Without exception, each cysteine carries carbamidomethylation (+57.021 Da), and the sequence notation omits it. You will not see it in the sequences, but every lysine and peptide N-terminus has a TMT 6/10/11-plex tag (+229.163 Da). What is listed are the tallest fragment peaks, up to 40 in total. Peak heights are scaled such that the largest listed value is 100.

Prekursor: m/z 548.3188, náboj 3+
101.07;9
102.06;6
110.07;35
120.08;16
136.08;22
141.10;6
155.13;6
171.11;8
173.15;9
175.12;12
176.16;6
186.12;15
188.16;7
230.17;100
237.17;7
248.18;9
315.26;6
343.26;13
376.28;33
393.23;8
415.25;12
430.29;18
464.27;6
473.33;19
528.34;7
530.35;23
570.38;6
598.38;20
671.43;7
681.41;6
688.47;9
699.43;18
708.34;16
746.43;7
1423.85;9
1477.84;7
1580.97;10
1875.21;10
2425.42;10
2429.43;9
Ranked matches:
1. LSPATPTSEGPK (confidence 0.99)
Modifications: only the fixed ones
Formula: C67[13C]8H125N15[15N]2O23
Theoretical neutral mass: 1641.9343 Da
Explained intensity: 51%
Cleavages seen: 8 of 11
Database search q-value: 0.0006
From protein: Zinc finger protein 687 (ZNF687, Q8N1G0)
Location: 373-384
Organism: Homo sapiens
Observed mass: 1641.935 Da
Explained peaks: 102.06 imm(E), 230.17 tag ion, 237.17 y(2)^2, 315.26 a(1), 343.26 b(1), 376.28 y(1), 430.29 b(2), 473.33 y(2), 530.35 y(3), 570.38 a(4), 598.38 b(4), 671.43 a(5), 681.41 b(5)-H2O, 699.43 b(5), 746.43 y(5)

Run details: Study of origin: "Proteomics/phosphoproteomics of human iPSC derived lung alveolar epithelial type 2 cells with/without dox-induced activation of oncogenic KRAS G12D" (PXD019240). The biological source of the sample is Homo sapiens. Conditions of this sample: strain: iPSC line with NKX2-1 GFP and SFTPC tdTomato reporters; material: iPSC-derived alveolar epithelial type 2 cells; genotype: doxycycline-inducible KRAS G12D in AAVS1; extract: whole proteome; tmt mix: doxycycline vs vehicle. The protein sample was treated with trypsin for digestion. The experiment used Q Exactive HF-X as its mass spectrometer. Multiply charged fragments may be listed at their singly charged m/z, since the data were charge-deconvoluted.